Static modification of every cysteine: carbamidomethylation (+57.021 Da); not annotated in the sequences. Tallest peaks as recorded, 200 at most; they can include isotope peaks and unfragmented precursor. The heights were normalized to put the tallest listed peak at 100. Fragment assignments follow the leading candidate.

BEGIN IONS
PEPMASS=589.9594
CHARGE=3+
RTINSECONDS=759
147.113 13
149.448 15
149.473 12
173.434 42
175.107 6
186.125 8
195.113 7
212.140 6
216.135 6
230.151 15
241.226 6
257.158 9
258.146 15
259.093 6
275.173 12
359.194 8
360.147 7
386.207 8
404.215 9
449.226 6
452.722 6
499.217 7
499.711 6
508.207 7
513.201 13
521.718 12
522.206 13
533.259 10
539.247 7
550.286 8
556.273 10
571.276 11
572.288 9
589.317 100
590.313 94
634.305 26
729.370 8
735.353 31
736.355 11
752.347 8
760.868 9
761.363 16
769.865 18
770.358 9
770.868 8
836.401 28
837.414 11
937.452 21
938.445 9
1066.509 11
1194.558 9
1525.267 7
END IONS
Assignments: 147.113 is y1, 275.173 is y2, 404.215 is y3, 533.259 is y4, 634.305 is y5, 735.353 is y6, 836.401 is y7, 937.452 is y8, 1194.558 is y10, 769.865 is y13²⁺, 230.151 is b2, 359.194 is b3, 258.146 is y2-NH3, 386.207 is y3-H2O, 760.868 is y13-H2O²⁺, 212.140 is b2-H2O, 216.135 is internal-SK, 259.093 is internal-EE, 736.355 is y6 iso1, 761.363 is y13-H2O²⁺ iso1
Assignment: TKESKQETTTTEEQK
Probability: 99%
Molecular formula: C71H122N20O32
Mass error: +1.7 ppm
Matched intensity: 36%
Backbone bonds with an ion: 11 of 14
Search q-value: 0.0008
From protein: Efflux transporter, RND family, MFP subunit (HMPREF0397_1743, D5REV8)
Residues: 27-41
Residues whose order the peaks leave open: T1-K2, S4-K5, Q6-E7

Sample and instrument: Sample species: Fusobacterium nucleatum subsp. nucleatum ATCC 23726. Recorded for this sample: strain: ATCC 23726. Cleavage enzyme: trypsin. How were the spectra acquired? On Orbitrap Fusion, using HCD.